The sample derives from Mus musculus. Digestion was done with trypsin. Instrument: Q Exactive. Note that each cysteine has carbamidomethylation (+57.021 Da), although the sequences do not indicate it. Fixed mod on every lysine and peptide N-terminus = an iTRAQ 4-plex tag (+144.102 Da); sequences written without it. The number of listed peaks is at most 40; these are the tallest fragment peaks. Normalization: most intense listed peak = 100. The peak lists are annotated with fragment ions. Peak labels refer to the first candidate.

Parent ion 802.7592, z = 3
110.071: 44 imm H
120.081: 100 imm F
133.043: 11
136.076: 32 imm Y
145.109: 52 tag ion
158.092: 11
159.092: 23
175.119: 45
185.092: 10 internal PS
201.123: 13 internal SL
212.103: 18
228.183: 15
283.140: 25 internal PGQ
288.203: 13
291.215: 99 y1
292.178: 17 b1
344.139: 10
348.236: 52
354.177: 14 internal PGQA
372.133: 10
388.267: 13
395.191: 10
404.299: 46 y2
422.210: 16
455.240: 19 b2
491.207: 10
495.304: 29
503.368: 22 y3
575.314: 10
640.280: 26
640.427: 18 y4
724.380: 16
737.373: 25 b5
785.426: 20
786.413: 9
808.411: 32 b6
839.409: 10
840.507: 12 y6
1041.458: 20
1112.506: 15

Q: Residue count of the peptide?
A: The peptide has 19 residues.

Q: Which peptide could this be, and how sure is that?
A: FYPGQAPSLAENFAEHVLK
Certainty: near certain, 99%

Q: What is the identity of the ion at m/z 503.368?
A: That's y3 at m/z 503.368, in other words the last 3 residues (VLK), charge 1+.

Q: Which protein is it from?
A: Mitochondrial chaperone BCS1 (Bcs1l, Q9CZP5), residues 368 to 386.

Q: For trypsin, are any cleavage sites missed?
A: Zero missed sites.

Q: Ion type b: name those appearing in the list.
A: b1, b2, b5 and b6.